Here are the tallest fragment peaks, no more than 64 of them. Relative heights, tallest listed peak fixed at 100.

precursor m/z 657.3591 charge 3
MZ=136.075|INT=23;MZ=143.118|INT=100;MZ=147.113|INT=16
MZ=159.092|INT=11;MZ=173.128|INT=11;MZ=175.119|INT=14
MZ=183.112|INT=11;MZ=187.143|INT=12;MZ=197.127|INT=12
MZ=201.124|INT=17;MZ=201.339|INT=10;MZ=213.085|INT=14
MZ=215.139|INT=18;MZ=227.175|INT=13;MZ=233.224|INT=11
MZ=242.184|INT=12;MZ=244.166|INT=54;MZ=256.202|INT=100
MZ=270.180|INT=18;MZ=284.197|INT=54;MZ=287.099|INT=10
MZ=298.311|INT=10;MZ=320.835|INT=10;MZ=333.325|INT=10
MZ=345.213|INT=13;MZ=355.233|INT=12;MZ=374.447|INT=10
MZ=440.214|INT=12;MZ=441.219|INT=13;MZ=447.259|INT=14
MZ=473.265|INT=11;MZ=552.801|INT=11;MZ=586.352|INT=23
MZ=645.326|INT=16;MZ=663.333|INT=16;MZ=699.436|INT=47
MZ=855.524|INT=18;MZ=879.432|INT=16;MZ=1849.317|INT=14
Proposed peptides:
1) [Carbamidomethyl]-LLYDTFSAFGVILQTPK (confidence 70%)
2) none of these (confidence 30%)
Measured neutral mass: 1969.055 Da
Ion assignments: 136.075 -> immonium Y, 143.118 -> a_1, 147.113 -> y_1, 227.175 -> internal IL, 244.166 -> y_2, 256.202 -> a_2, 270.180 -> internal GVI, 284.197 -> b_2, 345.213 -> y_3, 355.233 -> internal ILQ, 447.259 -> b_3, 473.265 -> y_4, 586.352 -> y_5, 645.326 -> b_5-H2O, 663.333 -> b_5, 699.436 -> y_6, 855.524 -> y_8, 879.432 -> b_7-H2O

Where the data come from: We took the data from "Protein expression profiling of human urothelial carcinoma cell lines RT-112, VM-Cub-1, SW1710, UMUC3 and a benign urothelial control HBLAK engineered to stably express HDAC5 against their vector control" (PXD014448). The sample originates from Homo sapiens. The sample: strain: RT-112; material: cultured cells; genotype: HDAC5 overexpression (lentiviral); health: urothelial carcinoma; medium: DMEM GlutaMAX with 10% fetal calf serum. Digestion of the proteins employed trypsin. Acquisition: HCD on Q Exactive.